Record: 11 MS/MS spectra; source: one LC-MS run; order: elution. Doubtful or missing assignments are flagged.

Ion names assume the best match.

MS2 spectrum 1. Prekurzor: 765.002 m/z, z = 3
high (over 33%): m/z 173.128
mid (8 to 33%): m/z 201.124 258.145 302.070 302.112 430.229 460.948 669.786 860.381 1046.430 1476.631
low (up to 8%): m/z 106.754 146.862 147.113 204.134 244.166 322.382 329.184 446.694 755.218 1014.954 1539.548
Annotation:
* 147.113 = y1 +K
* 244.166 = y2 +P
* 860.381 = y8
* 1476.631 = y14
* 201.124 = b2 +SI
* 258.145 = b3 +G
* 329.184 = b4 +A
* 173.128 = a2
Matches:
1) SIGAEDDKPSAM[Oxidation]DVDSENGNPK at M+1: 90%
Formula: C91H146N26O41S
Monoisotopic mass: 2290.9859 Da
Measured neutral mass: 2291.984 Da (M+1 peak)

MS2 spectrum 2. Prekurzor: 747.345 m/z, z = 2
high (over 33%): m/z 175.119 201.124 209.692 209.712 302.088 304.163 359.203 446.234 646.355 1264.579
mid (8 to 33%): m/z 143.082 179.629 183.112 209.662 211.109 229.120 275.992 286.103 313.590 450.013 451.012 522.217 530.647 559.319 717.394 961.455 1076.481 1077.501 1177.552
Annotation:
* 175.119 = y1 +R
* 359.203 = y3 +PS
* 446.234 = y4 +S
* 559.319 = y5 +L
* 646.355 = y6 +S
* 717.394 = y7 +A
* 961.455 = y9 +DE
* 1076.481 = y10 +D
* 1177.552 = y11 +T
* 1264.579 = y12 +S
* 229.120 = b2 +EV
* 211.109 = b2-H2O
* 201.124 = a2
Matches:
1) EVSTDDEASLSPSR at M+1: 99%
Formula: C59H97N17O28
Monoisotopic mass: 1491.6689 Da
Measured neutral mass: 1492.675 Da (M+1 peak)

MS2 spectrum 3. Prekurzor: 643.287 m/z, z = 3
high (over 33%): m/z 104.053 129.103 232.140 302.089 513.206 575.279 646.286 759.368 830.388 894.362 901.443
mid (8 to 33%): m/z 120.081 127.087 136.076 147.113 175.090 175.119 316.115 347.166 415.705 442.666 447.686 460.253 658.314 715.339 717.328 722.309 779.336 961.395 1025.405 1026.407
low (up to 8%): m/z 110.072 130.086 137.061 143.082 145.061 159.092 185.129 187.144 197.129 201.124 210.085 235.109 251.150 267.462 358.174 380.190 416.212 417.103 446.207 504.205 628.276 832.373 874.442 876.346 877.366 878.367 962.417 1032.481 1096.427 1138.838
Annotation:
* 175.119 = y1 +R
* 232.140 = y2 +G
* 347.166 = y3 +D
* 460.253 = y4 +L
* 575.279 = y5 +D
* 722.309 = y6 +M[Oxidation]
* 779.336 = y7 +G
* 894.362 = y8 +N[Deamidated]
* 447.686 = y8 2+
* 1025.405 = y9 +M
* 513.206 = y9 2+
* 1096.427 = y10 +A
* 446.207 = b4
* 646.286 = b6 +EA
* 759.368 = b7 +I
* 380.190 = b7 2+
* 415.705 = b8 2+ +A
* 901.443 = b9 +A
* 1032.481 = b10 +M
* 658.314 = y6-CH4SO
* 715.339 = y7-CH4SO
* 876.346 = y8-H2O
* 504.205 = y9-H2O 2+
* 628.276 = b6-H2O
* 143.082 = AA internal
* 185.129 = AI internal
* 316.115 = DEA internal
* 104.053 = Imm-M
* 1026.407 = y9 M+1
Matches:
1) KAMDEAIAAMN[Deamidated]GM[Oxidation]DLDGR at M+2: 90%
Formula: C76H128N22O30S3
Monoisotopic mass: 1924.8329 Da
Measured neutral mass: 1926.839 Da (M+2 peak)

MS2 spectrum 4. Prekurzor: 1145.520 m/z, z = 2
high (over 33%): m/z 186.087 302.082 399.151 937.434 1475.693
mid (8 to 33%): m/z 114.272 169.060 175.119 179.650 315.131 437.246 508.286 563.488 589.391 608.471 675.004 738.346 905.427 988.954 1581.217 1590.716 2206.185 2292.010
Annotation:
* 175.119 = y1 +R
* 437.246 = y3 +YV
* 508.286 = y4 +A
* 1475.693 = y13
* 738.346 = y13 2+
* 1590.716 = y14 +D
* 937.434 = y17 2+ +PGE
* 186.087 = b2 +GQ
* 315.131 = b3 +E
* 905.427 = y17-CH4SO 2+
* 169.060 = b2-NH3
* 399.151 = b4-NH3
Matches:
1) GQETPGEDPMM[Oxidation]TGTYAVAYVR at M+1: 55%
2) GQETPGEDPM[Oxidation]MTGTYAVAYVR at M+1: 35%
Same sequence; the site is what is uncertain.
Measured neutral mass: 2289.025 Da (M+1 peak)

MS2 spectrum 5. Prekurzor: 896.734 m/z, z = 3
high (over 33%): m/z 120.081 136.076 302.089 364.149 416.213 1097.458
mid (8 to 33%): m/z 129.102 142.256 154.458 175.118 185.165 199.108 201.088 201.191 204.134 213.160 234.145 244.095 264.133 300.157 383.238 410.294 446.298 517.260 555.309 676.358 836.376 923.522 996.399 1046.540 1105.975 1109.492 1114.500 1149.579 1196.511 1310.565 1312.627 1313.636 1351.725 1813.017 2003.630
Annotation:
* 204.134 = y2 +GK
* 416.213 = y4 +PD
* 517.260 = y5 +T
* 836.376 = y8 +GDF
* 996.399 = y9 +C[Carbamidomethyl]
* 1097.458 = y10 +T
* 1196.511 = y11 +V
* 1310.565 = y12 +N
* 1105.975 = y20 2+
* 201.088 = b2 +EA
* 364.149 = b3 +Y
* 129.102 = y1-H2O
* 199.108 = TP internal
* 120.081 = Imm-F
* 136.076 = Imm-Y
Matches:
1) EAYLNMFSGHNLNVTC[Carbamidomethyl]GDFTPDGK at M+1: 90%
Formula: C116H171N31O39S2
Monoisotopic mass: 2686.1792 Da
Measured neutral mass: 2687.180 Da (M+1 peak)

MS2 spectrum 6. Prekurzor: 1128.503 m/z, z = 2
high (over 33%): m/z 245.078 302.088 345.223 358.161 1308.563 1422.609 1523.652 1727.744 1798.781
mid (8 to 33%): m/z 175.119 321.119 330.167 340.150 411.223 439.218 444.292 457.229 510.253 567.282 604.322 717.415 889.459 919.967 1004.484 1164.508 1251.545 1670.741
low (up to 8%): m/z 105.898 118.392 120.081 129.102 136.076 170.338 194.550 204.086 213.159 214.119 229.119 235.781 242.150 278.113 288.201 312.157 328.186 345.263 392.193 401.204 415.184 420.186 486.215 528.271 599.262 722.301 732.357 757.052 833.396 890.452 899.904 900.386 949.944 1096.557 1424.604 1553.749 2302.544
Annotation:
* 175.119 = y1 +R
* 288.201 = y2 +L
* 345.223 = y3 +G
* 444.292 = y4 +V
* 604.322 = y5 +C[Carbamidomethyl]
* 717.415 = y6 +L
* 889.459 = y8 +GD
* 1164.508 = y10 +C[Carbamidomethyl]D
* 1308.563 = y12 +GS
* 1422.609 = y13 +N
* 1523.652 = y14 +T
* 1670.741 = y15 +F
* 1727.744 = y16 +G
* 1798.781 = y17 +A
* 899.904 = y17 2+
* 245.078 = b2 +ED
* 358.161 = b3 +L
* 457.229 = b4 +V
* 528.271 = b5 +A
* 732.357 = b7 +GF
* 833.396 = b8 +T
* 1004.484 = b10 +NG
* 1251.545 = b12 +SC[Carbamidomethyl]
* 340.150 = b3-H2O
* 439.218 = b4-H2O
* 510.253 = b5-H2O
* 567.282 = b6-H2O
* 330.167 = a3
* 213.159 = LV internal
* 229.119 = DL internal
* 328.186 = DLV internal
* 420.186 = GFTN internal
* 120.081 = Imm-F
Matches:
1) EDLVAGFTNGSC[Carbamidomethyl]DGDLC[Carbamidomethyl]VGLR at M+1: 99%
Formula: C92H147N27O35S2
Monoisotopic mass: 2253.9994 Da
Measured neutral mass: 2254.991 Da (M+1 peak)

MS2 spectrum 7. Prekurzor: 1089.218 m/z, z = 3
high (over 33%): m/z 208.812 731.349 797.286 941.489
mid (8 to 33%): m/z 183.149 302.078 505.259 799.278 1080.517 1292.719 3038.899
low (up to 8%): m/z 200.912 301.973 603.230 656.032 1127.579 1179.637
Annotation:
* 505.259 = y4
* 731.349 = y6 +PE
* 941.489 = y8 +PI
* 1127.579 = y10 +SV
* 1179.637 = b11
* 1292.719 = b12 +I
Matches:
1) IKPLQNDDGVVIVC[Carbamidomethyl]IDDNESVPIPEGC[Carbamidomethyl]LR at M+1: 60%
Measured neutral mass: 3264.632 Da (M+1 peak)

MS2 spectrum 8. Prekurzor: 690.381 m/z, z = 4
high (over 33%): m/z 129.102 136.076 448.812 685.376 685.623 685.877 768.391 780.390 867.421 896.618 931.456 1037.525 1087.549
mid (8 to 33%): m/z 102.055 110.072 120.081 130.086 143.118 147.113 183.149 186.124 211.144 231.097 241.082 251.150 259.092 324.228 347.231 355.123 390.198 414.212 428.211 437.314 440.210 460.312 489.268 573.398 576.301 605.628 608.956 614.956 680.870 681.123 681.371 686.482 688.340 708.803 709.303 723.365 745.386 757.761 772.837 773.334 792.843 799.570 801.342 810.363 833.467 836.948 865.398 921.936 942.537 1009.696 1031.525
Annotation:
* 147.113 = y1 +K
* 347.231 = y3 +SL
* 460.312 = y4 +L
* 573.398 = y5 +I
* 686.482 = y6 +L
* 799.570 = y7 +L
* 896.618 = y8 +P
* 448.812 = y8 2+
* 1009.696 = y9 +L
* 942.537 = y17 2+
* 757.761 = y20 3+ +HLH
* 833.467 = y22 3+ +NI
* 259.092 = b2 +EE
* 129.102 = y1-H2O
* 130.086 = y1-NH3
* 241.082 = b2-H2O
* 355.123 = b3-H2O
* 428.211 = b7-H2O 2+
* 708.803 = b12-H2O 2+
* 709.303 = b12-NH3 2+
* 772.837 = b13-H2O 2+
* 773.334 = b13-NH3 2+
* 801.342 = b14-H2O 2+
* 865.398 = b15-H2O 2+
* 921.936 = b16-H2O 2+
* 102.055 = a1
* 231.097 = a2
* 685.376 = precursor-H2O 4+
* 685.623 = precursor-NH3 4+
* 183.149 = LP-CO internal
* 186.124 = GK internal
* 211.144 = LP internal
* 251.150 = IH internal
* 324.228 = LPL internal
* 437.314 = LPLL internal
* 110.072 = Imm-H
* 685.877 = precursor-NH3 4+ M+1
Matches:
1) EENIHLHTEDSEQGKLPLLILSLK at M+2: 98%
Formula: C122H202N32O40
Monoisotopic mass: 2755.4756 Da
Measured neutral mass: 2757.495 Da (M+2 peak)

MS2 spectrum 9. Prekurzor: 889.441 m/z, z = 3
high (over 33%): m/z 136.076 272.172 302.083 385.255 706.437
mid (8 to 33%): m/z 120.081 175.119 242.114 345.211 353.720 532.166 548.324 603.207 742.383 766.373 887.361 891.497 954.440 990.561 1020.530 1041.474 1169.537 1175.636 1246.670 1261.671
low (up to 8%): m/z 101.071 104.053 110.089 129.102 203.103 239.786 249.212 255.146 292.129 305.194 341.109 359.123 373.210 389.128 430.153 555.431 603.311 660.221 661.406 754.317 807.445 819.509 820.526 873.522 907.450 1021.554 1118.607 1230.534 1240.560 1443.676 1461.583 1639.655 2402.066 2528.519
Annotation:
* 175.119 = y1 +R
* 603.311 = y5
* 766.373 = y6 +Y
* 954.440 = y8 +GM
* 1041.474 = y9 +S
* 1169.537 = y10 +Q
* 1240.560 = y11 +A
* 907.450 = b8
* 1020.530 = b9 +I
* 1261.671 = b12 +IAG
* 292.129 = AGY internal
* 101.071 = Imm-Q
* 104.053 = Imm-M
* 136.076 = Imm-Y
Matches:
1) KDVVSYNTIIAGYAQSGMYEDALR at M+2: 90%
Formula: C117H182N30O39S
Monoisotopic mass: 2663.2901 Da
Measured neutral mass: 2665.301 Da (M+2 peak)

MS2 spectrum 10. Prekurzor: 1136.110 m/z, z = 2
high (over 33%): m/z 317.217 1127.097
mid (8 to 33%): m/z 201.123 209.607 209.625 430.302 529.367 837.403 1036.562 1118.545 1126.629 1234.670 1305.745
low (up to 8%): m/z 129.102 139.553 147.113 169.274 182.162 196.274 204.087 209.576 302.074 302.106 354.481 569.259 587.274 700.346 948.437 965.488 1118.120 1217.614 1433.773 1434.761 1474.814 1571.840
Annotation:
* 147.113 = y1 +K
* 317.217 = y3 +GL
* 430.302 = y4 +I
* 529.367 = y5 +V
* 1036.562 = y10
* 1305.745 = y13 +AVV
* 1433.773 = y14 +Q
* 587.274 = b5
* 700.346 = b6 +I
* 837.403 = b7 +H
* 965.488 = b8 +Q
* 129.102 = y1-H2O
* 569.259 = b5-H2O
* 948.437 = b8-NH3
* 1118.545 = b10-NH3
* 1217.614 = b11-NH3
* 1127.097 = precursor-NH3 2+
Matches:
1) QTLEDIHQAVVGSAYEVIGLK at M+1: 85%
Formula: C101H164N26O33
Monoisotopic mass: 2269.1954 Da
Measured neutral mass: 2270.205 Da (M+1 peak)

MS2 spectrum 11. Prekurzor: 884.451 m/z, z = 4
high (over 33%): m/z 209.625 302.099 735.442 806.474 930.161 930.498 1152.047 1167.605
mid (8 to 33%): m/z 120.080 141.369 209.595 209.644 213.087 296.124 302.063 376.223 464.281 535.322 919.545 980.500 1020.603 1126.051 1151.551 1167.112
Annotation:
* 464.281 = y4
* 535.322 = y5 +A
* 735.442 = y7 +SL
* 806.474 = y8 +A
* 919.545 = y9 +I
* 1020.603 = y10 +T
* 1151.551 = b21 2+
* 376.223 = y3-NH3
* 302.099 = EN[Deamidated]G internal
* 120.080 = Imm-F
* 1152.047 = b21 2+ M+1
Matches:
1) LKTEN[Deamidated]GFSDQAISFHPLDVSNPDTIASLAAFVK at M+1: 50%
2) LKTENGFSDQAISFHPLDVSN[Deamidated]PDTIASLAAFVK at M+1: 5%
Measured neutral mass: 3533.775 Da (M+1 peak)

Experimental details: Species sampled: Arabidopsis thaliana. Atlas of the proteome and phosphoproteome of 30 tissues of Arabidopsis thaliana Col-0, with protein complex profiling by size-exclusion chromatography in leaf, flower and root, and a seed protein chase experiment with cycloheximide or MG132 over 8 to 24 h. Each sample was deeply fractionated offline, so runs are fractions of samples. Sample conditions: strain: Columbia-0; genotype: wild type. Peptides were generated by digestion with trypsin. Mass spectrometer: Q Exactive HF. Fragmentation method: HCD.